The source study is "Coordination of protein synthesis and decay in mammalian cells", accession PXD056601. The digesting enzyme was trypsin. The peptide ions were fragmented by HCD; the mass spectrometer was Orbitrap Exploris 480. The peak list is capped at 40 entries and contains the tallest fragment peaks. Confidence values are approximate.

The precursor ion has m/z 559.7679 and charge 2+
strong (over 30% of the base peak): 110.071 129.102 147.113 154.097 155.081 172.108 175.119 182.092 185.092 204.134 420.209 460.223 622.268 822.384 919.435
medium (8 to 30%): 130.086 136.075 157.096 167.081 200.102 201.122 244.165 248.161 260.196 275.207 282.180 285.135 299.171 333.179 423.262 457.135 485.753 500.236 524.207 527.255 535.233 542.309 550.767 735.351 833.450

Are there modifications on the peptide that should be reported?
The answer is no.

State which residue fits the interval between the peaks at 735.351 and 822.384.
The residue mass of serine (S) is 87.032, which matches the gap of 87.033.

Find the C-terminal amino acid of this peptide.
K = lysine.

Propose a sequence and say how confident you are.
  QAPSISDSEGK - confident, 99%

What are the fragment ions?
919.435 [y(9)+]; 129.102 [y(1)-H2O+]; 622.268 [y(6)+]; 822.384 [y(8)+]; 172.108 [a(2)+]; 147.113 [y(1)+]; 182.092 [b(2)-H2O+]; 204.134 [y(2)+]; 460.223 [y(9)++]; 185.092 [PS internal]; 420.209 [y(4)+]; 735.351 [y(7)+]; 130.086 [y(1)-NH3+]; 200.102 [b(2)+]; 550.767 [precursor-H2O++]; 157.096 [PS-CO internal]; 535.233 [y(5)+]; 201.122 [SI internal]; 167.081 [PS-H2O internal]; 500.236 [PSISD internal]; 333.179 [y(3)+]

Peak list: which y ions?
y1, y2, y3, y4, y5, y6, y7, y8 and y9.

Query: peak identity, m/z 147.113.
The ion y(1)+ accounts for m/z 147.113: the last residue (K), charge 1+.